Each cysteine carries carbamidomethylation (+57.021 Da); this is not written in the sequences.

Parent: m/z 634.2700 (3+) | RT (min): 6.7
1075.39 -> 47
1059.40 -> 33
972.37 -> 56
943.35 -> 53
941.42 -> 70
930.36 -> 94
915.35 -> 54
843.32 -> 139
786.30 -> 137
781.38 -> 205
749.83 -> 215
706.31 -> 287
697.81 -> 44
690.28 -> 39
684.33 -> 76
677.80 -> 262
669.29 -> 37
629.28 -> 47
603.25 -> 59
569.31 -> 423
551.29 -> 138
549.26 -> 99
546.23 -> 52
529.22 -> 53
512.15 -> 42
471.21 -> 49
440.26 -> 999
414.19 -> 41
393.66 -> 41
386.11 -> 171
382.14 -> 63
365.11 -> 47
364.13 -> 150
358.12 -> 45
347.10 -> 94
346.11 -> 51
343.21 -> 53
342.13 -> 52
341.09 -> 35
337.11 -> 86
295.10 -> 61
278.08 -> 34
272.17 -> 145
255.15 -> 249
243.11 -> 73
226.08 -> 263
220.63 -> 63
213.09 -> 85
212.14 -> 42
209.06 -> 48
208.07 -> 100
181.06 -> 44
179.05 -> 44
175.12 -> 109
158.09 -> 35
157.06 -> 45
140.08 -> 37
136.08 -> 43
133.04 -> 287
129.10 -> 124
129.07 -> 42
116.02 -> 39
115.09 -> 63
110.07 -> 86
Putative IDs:
1. QNCSGPCRCPDEPAPR (confidence 0.90)
Elemental formula: C73H117N27O27S3 | Theoretical neutral mass: 1899.7774 Da | Cleavages seen: 14 of 15 | Residues whose order the peaks leave open: Q1-N2
Interpreted peaks: y1 +R = 175.12, y2 +P = 272.17, y3 +A = 343.21, y4 +P = 440.26, y4^2 = 220.63, y5 +E = 569.31, y6 +D = 684.33, y7 +P = 781.38, y8 +C = 941.42, y8^2 = 471.21, y9^2 +R = 549.26, y10^2 +C = 629.28, y11^2 +P = 677.80, y12^2 +G = 706.31, y13^2 +S = 749.83, b2 +QN = 243.11, y1-NH3 = 158.09, y2-NH3 = 255.15, y5-H2O = 551.29, y11-NH3^2 = 669.29, y12-NH3^2 = 697.81, b2-NH3 = 226.08, b3-NH3 = 386.11, b8-NH3 = 943.35, int PD = 213.09, int PDE = 342.13, int PCR = 414.19, int RCPD = 529.22, int PCRCPD = 786.30, Imm-C(cam) = 133.04

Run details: The analysed material came from Homo sapiens. Sample conditions: strain: HUVEC (primary human umbilical vein endothelial cells); material: cell culture supernatant (secretome); treatment: interleukin-1 beta; method: shotgun LC-MS/MS, Q Exactive. Fragmentation mode: HCD.